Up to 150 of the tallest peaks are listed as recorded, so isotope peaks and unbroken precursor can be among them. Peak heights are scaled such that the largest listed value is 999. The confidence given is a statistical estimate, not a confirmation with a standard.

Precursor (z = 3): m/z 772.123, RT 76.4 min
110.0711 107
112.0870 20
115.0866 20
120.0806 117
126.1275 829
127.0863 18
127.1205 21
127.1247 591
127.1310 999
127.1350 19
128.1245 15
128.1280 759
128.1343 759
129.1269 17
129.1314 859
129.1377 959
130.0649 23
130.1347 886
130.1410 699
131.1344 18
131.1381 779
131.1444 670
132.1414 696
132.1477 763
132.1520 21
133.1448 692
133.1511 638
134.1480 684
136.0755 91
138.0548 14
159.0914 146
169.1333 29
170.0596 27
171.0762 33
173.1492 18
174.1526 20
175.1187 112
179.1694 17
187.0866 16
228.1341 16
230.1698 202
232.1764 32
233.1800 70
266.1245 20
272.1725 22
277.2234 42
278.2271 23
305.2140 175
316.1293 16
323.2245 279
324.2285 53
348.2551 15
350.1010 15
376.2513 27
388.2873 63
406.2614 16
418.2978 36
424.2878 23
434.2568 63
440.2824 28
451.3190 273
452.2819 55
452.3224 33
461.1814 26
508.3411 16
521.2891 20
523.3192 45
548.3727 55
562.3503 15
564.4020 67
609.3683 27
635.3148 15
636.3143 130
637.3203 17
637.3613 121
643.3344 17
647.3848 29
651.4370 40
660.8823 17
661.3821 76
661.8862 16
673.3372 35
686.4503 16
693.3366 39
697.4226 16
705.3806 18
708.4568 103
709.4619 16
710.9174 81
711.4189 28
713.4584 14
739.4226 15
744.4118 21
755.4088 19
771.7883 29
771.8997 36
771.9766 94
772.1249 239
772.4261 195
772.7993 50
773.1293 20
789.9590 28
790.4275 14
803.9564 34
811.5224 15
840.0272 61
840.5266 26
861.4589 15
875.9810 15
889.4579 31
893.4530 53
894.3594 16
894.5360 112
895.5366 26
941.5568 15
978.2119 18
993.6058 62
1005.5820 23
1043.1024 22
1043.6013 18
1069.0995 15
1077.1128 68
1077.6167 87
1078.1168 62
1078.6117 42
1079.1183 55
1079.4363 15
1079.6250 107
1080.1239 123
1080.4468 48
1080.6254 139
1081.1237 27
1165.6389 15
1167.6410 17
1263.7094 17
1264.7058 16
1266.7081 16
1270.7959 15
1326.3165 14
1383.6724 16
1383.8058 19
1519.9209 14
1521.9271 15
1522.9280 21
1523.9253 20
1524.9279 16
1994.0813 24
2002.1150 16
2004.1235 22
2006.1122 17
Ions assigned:
| m/z | ion |
|---|---|
| 451.32 | y1 +K[TMTpro] |
| 564.40 | y2 +I |
| 651.44 | y3 +S |
| 708.46 | y4 +G |
| 894.54 | y5 +W |
| 993.61 | y6 +V |
| 713.46 | y7^2 +K[TMTpro] |
| 811.52 | y9^2 +PV |
| 840.03 | y10^2 +G |
| 434.26 | b1 +[TMTpro]-E |
| 521.29 | b2 +S |
| 636.31 | b3 +N[Deamidated] |
| 693.34 | b4 +G |
| 889.46 | b6 +PV |
| 661.38 | b7^2 +K[TMTpro] |
| 710.92 | b8^2 +V |
| 803.96 | b9^2 +W |
| 875.98 | b11^2 +GS |
| 406.26 | a1 |
| 861.46 | a6 |
| 772.12 | precursor^3 |
| 686.45 | internal-GPVK[TMTpro] |
| 159.09 | immonium W |
| 305.21 | whole tag |
| 126.13 | reporter |
| 127.12 | reporter |
| 127.12 | reporter |
| 127.13 | reporter |
| 127.14 | reporter |
| 128.12 | reporter |
| 128.13 | reporter |
| 128.13 | reporter |
| 129.13 | reporter |
| 129.13 | reporter |
| 129.14 | reporter |
| 130.13 | reporter |
| 130.14 | reporter |
| 131.13 | reporter |
| 131.14 | reporter |
| 131.14 | reporter |
| 132.14 | reporter |
| 132.15 | reporter |
| 132.15 | reporter |
| 133.14 | reporter |
| 133.15 | reporter |
| 134.15 | reporter |
| 452.32 | y1 M+1 |
| 637.32 | b3 M+1 |
| 661.89 | b7^2 M+1 |
| 709.46 | y4 M+1 |
| 711.42 | b8^2 M+1 |
| 840.53 | y10^2 M+1 |
| 895.54 | y5 M+1 |
Interpretation: [TMTpro]-ESN[Deamidated]GPVK[TMTpro]VWGSIK[TMTpro]
Confidence: 0.99
Close rivals: none close
Modifications: a TMTpro tag on the N-terminus, deamidation on N3, a TMTpro tag on K7 and a TMTpro tag on K13
Explained intensity: 78%
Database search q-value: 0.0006
Precursor neutral mass: 2313.347 Da
Residues whose order the peaks leave open: P5-V6

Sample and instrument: organism=Homo sapiens. Proteolytic enzyme: trypsin. These are HCD spectra acquired on Orbitrap Exploris 480.